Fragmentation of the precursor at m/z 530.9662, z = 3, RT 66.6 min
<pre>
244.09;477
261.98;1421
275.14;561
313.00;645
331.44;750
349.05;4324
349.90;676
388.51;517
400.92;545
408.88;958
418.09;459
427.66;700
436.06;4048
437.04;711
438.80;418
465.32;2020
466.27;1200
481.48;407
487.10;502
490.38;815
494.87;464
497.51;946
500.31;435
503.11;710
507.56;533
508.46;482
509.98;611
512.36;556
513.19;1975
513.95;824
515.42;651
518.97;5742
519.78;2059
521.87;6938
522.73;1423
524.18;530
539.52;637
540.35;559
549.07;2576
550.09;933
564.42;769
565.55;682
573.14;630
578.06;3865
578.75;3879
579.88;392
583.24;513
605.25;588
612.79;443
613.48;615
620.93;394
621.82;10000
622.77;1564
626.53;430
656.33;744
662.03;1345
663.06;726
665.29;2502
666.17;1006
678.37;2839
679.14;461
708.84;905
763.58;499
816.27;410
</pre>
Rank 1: DKSGPFLAIIISSSR 0.99
PTMs: none | Elemental formula: C71H119N19O22 | Matched intensity: 51% | Backbone bonds with an ion: 7 of 14 | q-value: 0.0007 | Observed mass: 1589.877 Da | Termini: one end was not made by the enzyme | Order not fixed by the main ion series: D1-A8
Ions assigned: 261.98 -> y2 | 313.00 -> b3-H2O | 349.05 -> y3 | 408.88 -> b8++ | 418.09 -> y4-H2O | 436.06 -> y4 | 437.04 -> y4 iso1 | 465.32 -> b9++ | 513.19 -> b10-NH3++ or b10-H2O++ | 521.87 -> b10++ | 549.07 -> y5 | 550.09 -> y5 iso1 | 578.75 -> b11++ | 621.82 -> b12++ | 665.29 -> b13++ or y13-H2O++ | 708.84 -> b14++ | 816.27 -> b8

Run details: Digestion was done with trypsin. Method used for fragmentation: CID. The fragment scans are low resolution (about ±0.5 m/z).